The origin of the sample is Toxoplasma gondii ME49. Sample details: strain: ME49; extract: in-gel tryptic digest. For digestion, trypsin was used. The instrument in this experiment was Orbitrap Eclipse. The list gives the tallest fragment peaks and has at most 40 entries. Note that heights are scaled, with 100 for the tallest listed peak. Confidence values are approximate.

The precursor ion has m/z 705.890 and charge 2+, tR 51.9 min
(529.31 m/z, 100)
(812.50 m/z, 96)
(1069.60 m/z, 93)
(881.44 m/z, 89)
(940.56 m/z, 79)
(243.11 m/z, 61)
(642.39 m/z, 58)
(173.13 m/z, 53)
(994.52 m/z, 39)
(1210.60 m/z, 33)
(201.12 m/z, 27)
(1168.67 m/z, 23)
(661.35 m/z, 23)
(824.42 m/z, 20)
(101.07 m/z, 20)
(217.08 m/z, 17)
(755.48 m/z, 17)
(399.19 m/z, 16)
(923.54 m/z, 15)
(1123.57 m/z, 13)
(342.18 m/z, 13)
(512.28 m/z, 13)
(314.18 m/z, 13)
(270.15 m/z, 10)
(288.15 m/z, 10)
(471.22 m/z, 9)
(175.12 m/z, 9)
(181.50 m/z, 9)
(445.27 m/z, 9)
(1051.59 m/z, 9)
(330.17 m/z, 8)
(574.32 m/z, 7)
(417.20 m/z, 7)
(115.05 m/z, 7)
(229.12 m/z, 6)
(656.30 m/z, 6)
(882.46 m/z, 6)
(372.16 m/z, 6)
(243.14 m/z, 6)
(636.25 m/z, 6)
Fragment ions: 175.12 y1 +R, 529.31 y5, 642.39 y6 +L, 755.48 y7 +I, 812.50 y8 +G, 940.56 y9 +Q, 1069.60 y10 +E, 1168.67 y11 +V, 115.05 b2 +GG, 243.11 b3 +Q, 342.18 b4 +V, 471.22 b5 +E, 656.30 b7 +QG, 512.28 y5-17, 923.54 y9-17, 1051.59 y10-18, 314.18 a4, 173.13 int TV-28, 201.12 int TV, 229.12 int VE, 101.07 imm. Q
Rank 1: GGQVEQGILPGTVR
Chance of being right: 99%
Modifications: none | Bonds covered: 9 of 13 | Species: Toxoplasma gondii | Observed mass: 1409.765 Da